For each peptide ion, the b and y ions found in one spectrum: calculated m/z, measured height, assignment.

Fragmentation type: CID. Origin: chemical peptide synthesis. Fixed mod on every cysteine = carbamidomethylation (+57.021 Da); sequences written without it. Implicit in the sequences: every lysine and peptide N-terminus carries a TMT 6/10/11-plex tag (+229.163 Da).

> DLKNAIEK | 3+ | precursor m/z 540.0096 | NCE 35
345.197  34% "b1"
376.276  26% "y1"
408.273  26% "b3²⁺"
458.281  8% "b2"
465.295  50% "b4²⁺"
500.813  100% "b5²⁺"
505.318  45% "y2"
557.355  45% "b6²⁺"
580.874  16% "y6²⁺"
618.402  29% "y3"
621.877  47% "b7²⁺"
637.416  87% "y7²⁺"
689.440  21% "y4"
803.482  11% "y5"

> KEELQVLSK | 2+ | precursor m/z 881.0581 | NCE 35
376.276  34% "y1"
463.308  64% "y2"
479.802  2% "b4²⁺"
543.832  22% "b5²⁺"
576.392  55% "y3"
587.428  41% "b1"
593.366  21% "b6²⁺"
649.908  15% "b7²⁺"
675.460  40% "y4"
693.424  6% "b8²⁺"
716.471  38% "b2"
803.519  100% "y5"
845.513  59% "b3"
916.603  43% "y6"
958.597  28% "b4"
1045.646  36% "y7"
1086.656  56% "b5"
1174.688  53% "y8"
1185.724  68% "b6"
1298.808  66% "b7"
1385.840  26% "b8"

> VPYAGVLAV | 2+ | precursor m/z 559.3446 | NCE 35
302.207  29% "y3"
329.239  14% "b1"
529.334  29% "y6"
589.355  29% "b3"
789.451  29% "y8"
816.482  100% "b6"
929.566  43% "b7"

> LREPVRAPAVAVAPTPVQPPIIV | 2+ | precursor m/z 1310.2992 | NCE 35
441.307  11% "y4"
499.355  25% "b2"
538.360  91% "y5"
628.398  33% "b3"
666.419  4% "y6"
695.430  4% "b11²⁺"
725.451  5% "b4"
744.964  12% "b12²⁺"
765.487  4% "y7"
780.483  11% "b13²⁺"
824.519  16% "b5"
862.540  11% "y8"
879.533  11% "b15²⁺"
898.543  4% "y18²⁺"
928.059  11% "b16²⁺"
948.077  11% "y19²⁺"
963.587  54% "y9"
977.594  37% "b17²⁺"
980.620  12% "b6"
996.604  4% "y20²⁺"
1041.623  100% "b18²⁺"
1051.657  18% "b7"
1060.640  14% "y10"
1061.125  4% "y21²⁺"
1090.149  9% "b19²⁺"
1131.677  14% "y11"
1139.176  28% "y22²⁺"
1148.710  5% "b8"
1195.218  58% "b21²⁺"
1219.747  9% "b9"
1230.746  21% "y12"
1251.760  44% "b22²⁺"
1301.783  4% "y13"
1389.853  9% "b11"
1471.888  42% "y15"
1488.921  11% "b12"
1559.958  14% "b13"
1568.941  7% "y16"
1639.978  7% "y17"
1796.079  9% "y18"
1855.112  2% "b16"
1895.148  5% "y19"
1954.180  4% "b17"
1992.200  56% "y20"

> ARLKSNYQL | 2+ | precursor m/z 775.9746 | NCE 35
301.207  1% "b1"
457.308  3% "b2"
464.329  5% "b4²⁺"
507.845  3% "b5²⁺"
564.866  12% "b6²⁺"
624.299  3% "y5"
625.875  1% "y8²⁺"
646.398  23% "b7²⁺"
710.427  100% "b8²⁺"
927.650  2% "b4"
981.557  4% "y6"
1094.641  5% "y7"
1128.725  2% "b6"
1250.742  1% "y8"
1291.789  3% "b7"